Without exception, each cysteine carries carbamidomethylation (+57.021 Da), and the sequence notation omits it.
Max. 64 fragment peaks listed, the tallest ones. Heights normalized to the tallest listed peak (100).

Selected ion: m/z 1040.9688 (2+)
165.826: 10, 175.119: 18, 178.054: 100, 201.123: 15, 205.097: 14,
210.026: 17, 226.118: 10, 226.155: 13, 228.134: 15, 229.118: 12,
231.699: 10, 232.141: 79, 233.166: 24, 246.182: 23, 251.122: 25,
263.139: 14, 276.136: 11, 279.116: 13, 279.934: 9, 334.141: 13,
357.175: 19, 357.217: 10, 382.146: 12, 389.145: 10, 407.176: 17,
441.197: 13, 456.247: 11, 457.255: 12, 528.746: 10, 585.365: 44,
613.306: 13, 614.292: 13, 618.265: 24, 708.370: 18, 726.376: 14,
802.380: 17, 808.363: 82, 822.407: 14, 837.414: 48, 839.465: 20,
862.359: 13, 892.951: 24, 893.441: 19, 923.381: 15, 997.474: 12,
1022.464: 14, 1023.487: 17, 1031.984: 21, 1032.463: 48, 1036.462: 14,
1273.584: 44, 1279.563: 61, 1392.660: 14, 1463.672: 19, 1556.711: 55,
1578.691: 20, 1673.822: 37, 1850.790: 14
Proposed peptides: {"KNMEDAINELDGQEFDGR": "99%"}
Modifications: none | Error: +3.0 ppm | Backbone bonds with an ion: 9 of 17 | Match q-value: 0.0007 | From protein: Serine/arginine-rich splicing factor 2 (NEMVEDRAFT_v1g172093, A7SMB0) | Residues: 56-73 | Precursor neutral mass: 2079.923 Da | Residues the ladder does not order: K1-E4, N8-E9, G12-D16
Peak identities:
y7 808.363
y2 232.141
y11 1279.563
precursor-NH3^2+ 1032.463
b11 1273.584
b5 618.265
y14 1578.691
y13 1463.672
y1 175.119
b7 802.380
y8 923.381
y9 1036.462
y12 1392.660
b2-NH3 226.118

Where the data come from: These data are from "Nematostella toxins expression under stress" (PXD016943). The analysed material came from Nematostella vectensis. Recorded for this sample: material: whole polyps (3 females pooled); strain: North Carolina population; treatment: control (20 °C, normal conditions). Enzyme used for proteolysis: trypsin. Acquired on Q Exactive with HCD.